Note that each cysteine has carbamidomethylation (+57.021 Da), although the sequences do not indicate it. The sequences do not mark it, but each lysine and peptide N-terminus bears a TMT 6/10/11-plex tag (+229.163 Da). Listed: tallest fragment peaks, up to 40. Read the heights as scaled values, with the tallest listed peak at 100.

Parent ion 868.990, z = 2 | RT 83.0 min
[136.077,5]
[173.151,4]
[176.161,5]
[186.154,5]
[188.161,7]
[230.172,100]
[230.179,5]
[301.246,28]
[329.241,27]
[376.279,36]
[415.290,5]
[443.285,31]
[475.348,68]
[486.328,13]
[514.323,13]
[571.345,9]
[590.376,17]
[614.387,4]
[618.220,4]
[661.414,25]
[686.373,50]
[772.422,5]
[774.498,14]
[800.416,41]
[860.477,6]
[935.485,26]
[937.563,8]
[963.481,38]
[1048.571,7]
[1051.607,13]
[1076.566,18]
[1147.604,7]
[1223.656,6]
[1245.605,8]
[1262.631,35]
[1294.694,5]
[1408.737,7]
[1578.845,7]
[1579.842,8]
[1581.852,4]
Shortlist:
1. VNAGDNYIADVK (confidence 99%)
PTMs: only the fixed ones; Molecular formula: C71[13C]8H127N17[15N]2O24; Theoretical neutral mass: 1735.9510 Da; Bond coverage: 11 of 11; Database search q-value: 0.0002; Organism: Desulfitobacterium hafniense; Observed mass: 1735.965 Da; Order not fixed by the main ion series: none
Interpreted peaks:
[136.077,5] (Imm-Y)
[173.151,4] (unassigned)
[176.161,5] (unassigned)
[186.154,5] (unassigned)
[188.161,7] (unassigned)
[230.172,100] (tag ion)
[230.179,5] (unassigned)
[301.246,28] (a1)
[329.241,27] (b1)
[376.279,36] (y1)
[415.290,5] (a2)
[443.285,31] (b2)
[475.348,68] (y2)
[486.328,13] (a3)
[514.323,13] (b3)
[571.345,9] (b4)
[590.376,17] (y3)
[614.387,4] (unassigned)
[618.220,4] (unassigned)
[661.414,25] (y4)
[686.373,50] (b5)
[772.422,5] (a6)
[774.498,14] (y5)
[800.416,41] (b6)
[860.477,6] (parent-NH3++)
[935.485,26] (a7)
[937.563,8] (y6)
[963.481,38] (b7)
[1048.571,7] (a8)
[1051.607,13] (y7)
[1076.566,18] (b8)
[1147.604,7] (b9)
[1223.656,6] (y9)
[1245.605,8] (b10-NH3)
[1262.631,35] (b10)
[1294.694,5] (y10)
[1408.737,7] (y11)
[1578.845,7] (unassigned)
[1579.842,8] (unassigned)
[1581.852,4] (unassigned)

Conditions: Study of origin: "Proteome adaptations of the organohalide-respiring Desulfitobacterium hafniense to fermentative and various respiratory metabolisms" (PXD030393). The material is from Desulfitobacterium hafniense DCB-2. The sample: strain: DCB-2; material: cells; extract: OFF-Gel peptide fraction; fraction: 01. Proteolysis was carried out with trypsin. These are HCD spectra acquired on Orbitrap Fusion Lumos.